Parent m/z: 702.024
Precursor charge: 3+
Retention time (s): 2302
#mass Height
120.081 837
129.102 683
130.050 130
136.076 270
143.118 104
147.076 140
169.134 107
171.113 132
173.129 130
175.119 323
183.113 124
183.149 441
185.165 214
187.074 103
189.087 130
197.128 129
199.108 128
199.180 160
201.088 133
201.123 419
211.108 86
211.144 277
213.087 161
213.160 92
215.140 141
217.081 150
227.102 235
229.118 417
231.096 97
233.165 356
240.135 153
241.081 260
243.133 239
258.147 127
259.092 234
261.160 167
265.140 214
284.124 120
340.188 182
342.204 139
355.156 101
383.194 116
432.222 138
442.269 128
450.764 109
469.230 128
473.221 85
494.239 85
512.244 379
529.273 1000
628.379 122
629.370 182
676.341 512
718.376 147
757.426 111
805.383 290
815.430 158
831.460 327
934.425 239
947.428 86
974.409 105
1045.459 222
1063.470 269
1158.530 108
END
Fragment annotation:
m/z 120.081: imm F
m/z 175.119: y1+
m/z 233.165: a2+
m/z 261.160: b2+
m/z 265.140: y5++
m/z 284.124: internal PEG
m/z 340.188: internal PIE
m/z 432.222: y4+
m/z 442.269: internal KEAL
m/z 469.230: internal PIEE
m/z 512.244: y5-NH3+
m/z 529.273: y5+
m/z 676.341: y6+
m/z 718.376: b6+
m/z 805.383: y7+
m/z 831.460: b7+
m/z 934.425: y8+
m/z 1045.459: y9-H2O+
m/z 1063.470: y9+
Match: FIEKEALPIEEEFPEGAR
Confidence: very high, 99%
Modifications: none
Molecular formula: C96H146N22O31
Monoisotopic mass: 2103.0524 Da
Backbone bonds with an ion: 10 of 17
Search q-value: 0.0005
Precursor neutral mass: 2103.050 Da
Order taken from the database: F1-I2, E3-A6, P8-I9, E15-A17

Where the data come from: The sample: organism: Alternaria alternata; material: resting conidia. Digestion enzyme: trypsin. Mass spectrometer used: Q Exactive.